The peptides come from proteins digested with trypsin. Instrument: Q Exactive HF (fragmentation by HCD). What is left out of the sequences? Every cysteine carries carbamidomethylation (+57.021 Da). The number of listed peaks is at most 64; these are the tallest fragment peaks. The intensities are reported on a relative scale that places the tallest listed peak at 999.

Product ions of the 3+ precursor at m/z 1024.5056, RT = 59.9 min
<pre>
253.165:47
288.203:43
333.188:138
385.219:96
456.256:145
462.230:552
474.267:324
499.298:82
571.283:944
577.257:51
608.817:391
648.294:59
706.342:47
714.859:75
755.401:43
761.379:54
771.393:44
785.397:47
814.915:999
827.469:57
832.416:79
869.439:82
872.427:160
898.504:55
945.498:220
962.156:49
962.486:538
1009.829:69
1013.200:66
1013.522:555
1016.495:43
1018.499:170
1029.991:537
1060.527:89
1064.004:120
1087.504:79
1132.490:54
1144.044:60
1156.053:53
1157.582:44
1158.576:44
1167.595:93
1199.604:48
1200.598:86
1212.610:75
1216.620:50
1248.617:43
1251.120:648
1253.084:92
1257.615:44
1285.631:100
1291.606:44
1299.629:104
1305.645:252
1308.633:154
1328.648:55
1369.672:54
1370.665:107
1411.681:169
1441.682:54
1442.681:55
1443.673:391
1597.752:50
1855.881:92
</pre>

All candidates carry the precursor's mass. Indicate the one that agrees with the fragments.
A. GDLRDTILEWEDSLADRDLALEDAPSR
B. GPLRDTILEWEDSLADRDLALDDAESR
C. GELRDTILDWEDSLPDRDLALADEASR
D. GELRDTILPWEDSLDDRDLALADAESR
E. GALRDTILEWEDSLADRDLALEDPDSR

Option C. b and y ions matched: 9 for A, 3 for B, 31 for C, 22 for D and 1 for E.

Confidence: 99%
Assignments:
y_3: 333.188
y_4: 462.230
y_5: 577.257
y_6: 648.294
y_7: 761.379
y_8: 832.416
y_9: 945.498
y_10: 1060.527
y_11: 1216.620
y_11^2: 608.817
y_13^2: 714.859
y_14^2: 771.393
y_15^2: 814.915
y_16^2: 872.427
y_18^2: 1029.991
y_19^2: 1087.504
y_20^2: 1144.044
y_22^2: 1251.120
y_23^2: 1308.633
y_25^3: 962.486
b_4: 456.256
b_5: 571.283
b_8: 898.504
b_9: 1013.522
b_10: 1199.604
b_11: 1328.648
b_12: 1443.673
b_16: 1855.881
b_18^2: 1064.004
b_20^2: 1156.053
b_21^2: 1212.610
b_23^2: 1305.645
y_13-NH3: 1411.681
y_13-NH3^2: 706.342
y_23-H2O^2: 1299.629
precursor-H2O^3: 1018.499
internal LRD: 385.219